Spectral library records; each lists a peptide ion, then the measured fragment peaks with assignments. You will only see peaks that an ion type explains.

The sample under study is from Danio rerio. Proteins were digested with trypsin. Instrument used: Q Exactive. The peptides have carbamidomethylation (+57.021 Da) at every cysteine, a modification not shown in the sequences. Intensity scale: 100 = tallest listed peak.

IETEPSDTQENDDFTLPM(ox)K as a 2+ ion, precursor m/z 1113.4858
215.1385[24] = a_2|230.1497[6] = y_2-CH4SO|243.1328[33] = b_2|294.1465[11] = y_2
300.1172[12] = PSD internal|326.1664[10] = b_3-H2O|327.2025[30] = y_3-CH4SO|344.1783[10] = b_3
373.1886[6] = y_3-H2O|391.1995[100] = y_3|455.2126[9] = b_4-H2O|504.2854[7] = y_4
658.2651[6] = PSDTQE internal|677.2941[5] = y_11²⁺|752.4027[7] = y_6|845.3820[8] = a_8
855.3738[6] = b_8-H2O|873.3803[6] = b_8|877.3811[14] = y_15²⁺|1032.4962[6] = y_9-CH4SO
1096.5135[7] = y_9|1161.5303[6] = y_10-CH4SO|1592.7024[7] = y_14-CH4SO|1689.7507[10] = y_15-CH4SO
1690.7577[13] = y_15-CH4SO M+1|1753.7443[13] = y_15|1754.7511[16] = y_15 M+1
Confidence: high

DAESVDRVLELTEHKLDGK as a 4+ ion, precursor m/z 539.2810
159.0762[100] = a_2|186.1233[9] = y_2-H2O|187.0711[38] = b_2|187.1075[7] = y_2-NH3
197.1285[5] = LT-H2O internal|204.1340[51] = y_2|215.1385[6] = LT internal|243.1337[5] = LE internal
266.1609[6] = HK internal|316.1133[5] = b_3|319.1600[8] = y_3|340.1962[6] = y_6-H2O²⁺
349.2024[12] = y_6²⁺|432.2451[12] = y_4|464.2467[8] = y_8²⁺|494.2705[10] = HKLD internal
520.7900[7] = y_9²⁺|560.3399[17] = y_5|584.6556[5] = y_15³⁺|613.6698[22] = y_16³⁺
656.6819[9] = y_17³⁺|657.0169[15] = y_17³⁺ M+1|679.3895[6] = y_6-H2O|697.3983[20] = y_6
808.4312[6] = y_7-H2O|818.4385[20] = y_14-NH3²⁺|826.4442[10] = y_7|909.4777[5] = y_8-H2O
910.4641[14] = y_8-NH3|927.4865[16] = y_8
Confidence: very high

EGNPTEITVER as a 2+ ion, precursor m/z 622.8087
86.0968[100] = L/I immonium|87.0556[12] = N immonium|102.0552[26] = a_1|169.0604[12] = b_2-H2O
175.1189[31] = y_1|283.1040[13] = b_3-H2O|472.7558[10] = y_8²⁺|504.2773[20] = y_4
617.3608[21] = y_5|746.3983[17] = y_6|847.4473[17] = y_7|944.5048[34] = y_8
Confidence: very high

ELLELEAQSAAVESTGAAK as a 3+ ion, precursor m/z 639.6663
145.0970[12] = y_3²⁺|147.1127[23] = y_1|200.1026[22] = GAA internal|201.1232[14] = y_2-NH3
215.1386[100] = a_2|218.1495[11] = y_2|225.1235[22] = b_2-H2O|243.1333[55] = b_2
338.2088[11] = b_3-H2O|346.2080[15] = y_4|467.2503[11] = b_4-H2O|534.2877[27] = y_6
663.3277[55] = y_7|762.3945[36] = y_8|798.4272[11] = b_7|833.4344[48] = y_9
904.4708[18] = y_10
Confidence: very high

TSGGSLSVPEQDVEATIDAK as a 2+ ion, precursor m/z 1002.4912
147.1122[10] = y_1|201.1217[4] = y_2-NH3|215.1383[7] = TI internal|218.1487[7] = y_2
227.1017[5] = PE internal|315.1646[8] = y_3-H2O|355.1577[5] = PEQ internal|372.1503[5] = b_5-H2O
470.1874[10] = PEQD internal|485.2338[9] = b_6-H2O|503.2428[7] = b_6|547.3073[7] = y_5
569.2571[6] = PEQDV internal|572.2672[10] = b_7-H2O|618.3425[9] = y_6|658.3205[10] = y_12²⁺
671.3355[12] = b_8-H2O|698.2966[9] = PEQDVE internal|747.3865[10] = y_7|846.4473[8] = y_8
1089.5352[5] = y_10|1297.6125[6] = y_12-H2O|1315.6334[100] = y_12|1414.6985[9] = y_13
1501.7417[6] = y_14
Confidence: very high

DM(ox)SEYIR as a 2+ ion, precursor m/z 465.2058
84.0447[19] = E-H2O immonium|86.0968[100] = L/I immonium|88.0396[14] = a_1|102.0551[33] = E immonium
136.0755[39] = Y immonium|175.1185[36] = y_1|199.0709[18] = b_2-CH4SO|263.0697[9] = b_2
288.2018[11] = y_2|451.2650[21] = y_3|580.3089[15] = y_4|649.3288[9] = y_5-H2O
667.3386[51] = y_5
Confidence: high
Other possibilities: DM(ox)SEYLR - very low